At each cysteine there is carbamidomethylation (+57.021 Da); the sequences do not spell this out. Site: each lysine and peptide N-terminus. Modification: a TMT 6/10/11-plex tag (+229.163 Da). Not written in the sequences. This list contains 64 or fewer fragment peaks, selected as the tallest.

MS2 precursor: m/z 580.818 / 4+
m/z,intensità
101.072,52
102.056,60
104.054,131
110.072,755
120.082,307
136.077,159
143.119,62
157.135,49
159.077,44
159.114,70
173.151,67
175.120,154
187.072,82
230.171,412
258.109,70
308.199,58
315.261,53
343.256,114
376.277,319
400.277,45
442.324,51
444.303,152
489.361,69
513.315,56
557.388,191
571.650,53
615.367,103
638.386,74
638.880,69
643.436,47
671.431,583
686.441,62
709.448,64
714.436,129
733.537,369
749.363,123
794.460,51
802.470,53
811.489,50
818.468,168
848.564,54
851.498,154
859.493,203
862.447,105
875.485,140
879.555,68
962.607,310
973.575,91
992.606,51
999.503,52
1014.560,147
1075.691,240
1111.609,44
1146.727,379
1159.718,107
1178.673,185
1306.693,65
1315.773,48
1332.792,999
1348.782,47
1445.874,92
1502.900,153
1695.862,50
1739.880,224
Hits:
1. GIGTGVHYPPIHLFTYYR [0.99]
Bond coverage: 10 of 17; Species: Cupriavidus necator; Precursor neutral mass: 2319.243 Da
Labelled peaks:
m/z 175.120: y1
m/z 749.363: y5
m/z 862.447: y6
m/z 999.503: y7
m/z 1306.693: y10
m/z 400.277: b2
m/z 615.367: b5
m/z 714.436: b6
m/z 851.498: b7
m/z 1014.560: b8
m/z 1111.609: b9
m/z 686.441: a6
m/z 308.199: internal PPI
m/z 110.072: imm. H
m/z 120.082: imm. F
m/z 136.077: imm. Y
m/z 230.171: intact tag

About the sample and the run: The sample originates from Cupriavidus necator H16. Sample details: strain: H16; material: cells. The digesting enzyme was trypsin. Source instrument: Q Exactive. Fragment m/z values are singly charged equivalents where a charge could be assigned, and as recorded otherwise.